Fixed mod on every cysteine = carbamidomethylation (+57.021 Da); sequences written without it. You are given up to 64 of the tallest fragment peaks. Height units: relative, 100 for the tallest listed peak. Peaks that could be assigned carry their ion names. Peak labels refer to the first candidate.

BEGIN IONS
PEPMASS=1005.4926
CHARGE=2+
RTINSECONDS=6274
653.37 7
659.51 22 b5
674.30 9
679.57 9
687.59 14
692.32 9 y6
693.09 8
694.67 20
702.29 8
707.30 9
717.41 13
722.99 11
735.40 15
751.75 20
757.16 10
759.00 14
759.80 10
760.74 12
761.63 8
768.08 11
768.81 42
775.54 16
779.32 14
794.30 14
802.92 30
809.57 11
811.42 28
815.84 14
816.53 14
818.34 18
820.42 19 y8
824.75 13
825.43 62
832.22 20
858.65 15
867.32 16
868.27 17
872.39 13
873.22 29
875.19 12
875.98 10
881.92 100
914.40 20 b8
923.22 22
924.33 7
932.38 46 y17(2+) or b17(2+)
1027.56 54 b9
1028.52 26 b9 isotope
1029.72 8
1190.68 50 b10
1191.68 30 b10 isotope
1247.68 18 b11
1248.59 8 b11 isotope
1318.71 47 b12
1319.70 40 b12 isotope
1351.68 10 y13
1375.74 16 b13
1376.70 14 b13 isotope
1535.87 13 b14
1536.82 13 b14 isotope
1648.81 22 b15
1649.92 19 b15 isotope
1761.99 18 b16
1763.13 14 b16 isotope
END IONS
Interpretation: FVQFHPTGIYGAGCLITE
Certainty: confident, 99%
Alternatives: n/a
Modifications: only the fixed ones; Monoisotopic mass: 2008.9717 Da; Mass error: -0.5 ppm; Intensity explained: 41%; Bonds covered: 10 of 17; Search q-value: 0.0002; From protein: Probable succinate dehydrogenase [ubiquinone] flavoprotein subunit, mitochondrial (sdh1, Q9UTJ7); Position in protein: 285-302; Neutral mass: 2008.971 Da

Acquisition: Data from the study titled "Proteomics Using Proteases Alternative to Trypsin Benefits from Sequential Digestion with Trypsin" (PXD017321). The sample was prepared from Schizosaccharomyces pombe OY26. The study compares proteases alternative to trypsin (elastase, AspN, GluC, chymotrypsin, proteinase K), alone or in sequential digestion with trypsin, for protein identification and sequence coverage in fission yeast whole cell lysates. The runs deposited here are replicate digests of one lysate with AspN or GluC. Sample conditions: strain: oy26; material: whole cell lysate; extract: in-gel digest with GluC. Protease: Glu-C. Acquisition: CID on LTQ Orbitrap Elite. Low-resolution MS/MS; allow 0.5 m/z on fragment masses.